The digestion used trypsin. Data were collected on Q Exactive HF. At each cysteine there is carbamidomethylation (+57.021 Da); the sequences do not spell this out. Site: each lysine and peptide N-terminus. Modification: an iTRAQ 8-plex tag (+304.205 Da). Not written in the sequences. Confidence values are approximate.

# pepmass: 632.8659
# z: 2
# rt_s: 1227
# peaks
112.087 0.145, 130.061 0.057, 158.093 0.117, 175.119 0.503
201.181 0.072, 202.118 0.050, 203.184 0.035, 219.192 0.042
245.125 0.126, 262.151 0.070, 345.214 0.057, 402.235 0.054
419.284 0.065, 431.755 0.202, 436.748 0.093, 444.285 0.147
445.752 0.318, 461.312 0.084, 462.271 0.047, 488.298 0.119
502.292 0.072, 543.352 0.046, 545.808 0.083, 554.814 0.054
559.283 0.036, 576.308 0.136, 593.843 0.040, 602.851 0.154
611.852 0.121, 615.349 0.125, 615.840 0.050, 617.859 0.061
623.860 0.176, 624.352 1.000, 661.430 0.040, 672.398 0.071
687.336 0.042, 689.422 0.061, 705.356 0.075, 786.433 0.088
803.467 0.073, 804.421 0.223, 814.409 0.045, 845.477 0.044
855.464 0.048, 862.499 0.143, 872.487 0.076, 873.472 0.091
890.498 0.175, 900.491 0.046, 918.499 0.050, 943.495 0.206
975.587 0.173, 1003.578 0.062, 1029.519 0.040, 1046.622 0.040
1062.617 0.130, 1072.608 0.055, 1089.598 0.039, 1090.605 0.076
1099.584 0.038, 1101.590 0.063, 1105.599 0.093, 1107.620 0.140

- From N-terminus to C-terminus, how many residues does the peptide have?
  8 amino acid residues.

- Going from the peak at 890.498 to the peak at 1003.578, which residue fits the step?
  The distance between the peaks is 113.080, which fits the residue mass of leucine or isoleucine (L/I), 113.084.

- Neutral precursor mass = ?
  1263.717 Da, which is the difference m/z − 1.00728 multiplied by 2.

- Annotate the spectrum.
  {"y1 +R": 175.119, "y2 +S": 262.151, "y4 +SI": 462.271, "y5 +N": 576.308, "y6 +E": 705.356, "y7 +V": 804.421, "b1 +R": 461.312, "b3 +VE": 689.422, "b4 +N": 803.467, "b4²⁺": 402.235, "b5 +S": 890.498, "b5²⁺": 445.752, "b6 +I": 1003.578, "b6²⁺": 502.292, "b7 +S": 1090.605, "b7²⁺": 545.808, "y1-NH3": 158.093, "y2-NH3": 245.125, "y5-NH3": 559.283, "y6-H2O": 687.336, "b2-NH3": 543.352, "b3-NH3": 672.398, "b4-NH3": 786.433, "b5-H2O": 872.487, "b5-NH3": 873.472, "b5-H2O²⁺": 436.748, "b7-H2O": 1072.608, "a3": 661.430, "a5": 862.499, "a6": 975.587, "a7": 1062.617, "prec-H2O²⁺": 623.860, "prec-NH3²⁺": 624.352, "imm R-NH3": 112.087}

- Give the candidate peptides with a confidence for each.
  RVENSISR (99%)

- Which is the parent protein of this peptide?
  Uncharacterized protein (LOC102189753, A0A452FKE5), residues 1147 to 1154; it is shared, with other genes numbering 1.